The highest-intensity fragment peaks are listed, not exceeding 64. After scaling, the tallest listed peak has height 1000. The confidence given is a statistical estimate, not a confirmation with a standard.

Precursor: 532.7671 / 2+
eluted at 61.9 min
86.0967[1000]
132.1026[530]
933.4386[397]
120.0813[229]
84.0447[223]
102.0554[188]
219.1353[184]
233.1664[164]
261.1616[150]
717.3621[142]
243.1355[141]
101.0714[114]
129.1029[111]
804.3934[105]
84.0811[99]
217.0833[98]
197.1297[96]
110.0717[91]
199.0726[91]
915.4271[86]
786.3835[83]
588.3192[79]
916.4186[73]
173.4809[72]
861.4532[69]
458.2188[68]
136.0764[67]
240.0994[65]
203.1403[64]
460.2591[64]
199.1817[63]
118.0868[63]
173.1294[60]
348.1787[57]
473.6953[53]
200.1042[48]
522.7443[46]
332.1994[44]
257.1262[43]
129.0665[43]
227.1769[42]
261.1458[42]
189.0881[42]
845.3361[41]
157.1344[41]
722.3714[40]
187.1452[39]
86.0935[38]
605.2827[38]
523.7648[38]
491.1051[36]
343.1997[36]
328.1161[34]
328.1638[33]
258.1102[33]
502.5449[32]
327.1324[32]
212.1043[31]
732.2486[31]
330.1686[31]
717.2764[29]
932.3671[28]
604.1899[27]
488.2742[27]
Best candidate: FLAQQESEI [0.99]
Formula: C47H73N11O17; Calculated mass: 1063.5186 Da; Error: +1.0 ppm; Precursor neutral mass: 1063.520 Da; Order not shown by the fragments: F1-L2
Peak labels: imm E-H2O = 84.0447 | imm L/I = 86.0967 | imm Q = 101.0714 | imm E = 102.0554 | imm F = 120.0813 | y1 = 132.1026 | internal-ES-CO = 189.0881 | internal-ES-H2O = 199.0726 | internal-AQ = 200.1042 | internal-ES = 217.0833 | a2 = 233.1664 | internal-QE-H2O = 240.0994 | y2-H2O = 243.1355 | internal-QQ = 257.1262 | internal-QE = 258.1102 | y2 = 261.1458 | b2 = 261.1616 | internal-AQQ = 328.1638 | y3-H2O = 330.1686 | b3 = 332.1994 | y3 = 348.1787 | b4 = 460.2591 | parent-H2O^2 = 523.7648 | b5 = 588.3192 | y5 = 605.2827 | b6 = 717.3621 | b7-H2O = 786.3835 | b7 = 804.3934 | b8-H2O = 915.4271 | b8-NH3 = 916.4186 | b8 = 933.4386

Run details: The sample is from Homo sapiens. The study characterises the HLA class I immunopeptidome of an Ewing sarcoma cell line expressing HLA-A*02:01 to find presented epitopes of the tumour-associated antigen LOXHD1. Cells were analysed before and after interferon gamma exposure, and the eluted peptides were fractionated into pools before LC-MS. Sample conditions: run type: fraction series; strain: SK-N-MC expressing HLA-A*02:01; material: cells; health: Ewing sarcoma; treatment: interferon gamma; dose: 100 IU/mL; time: 24 h; extract: HLA class I peptides (bb7.2 immunoprecipitation); fraction: 6. No protease was used to prepare these peptides. The fragmentation method was HCD, and the measurements were made on Orbitrap Fusion.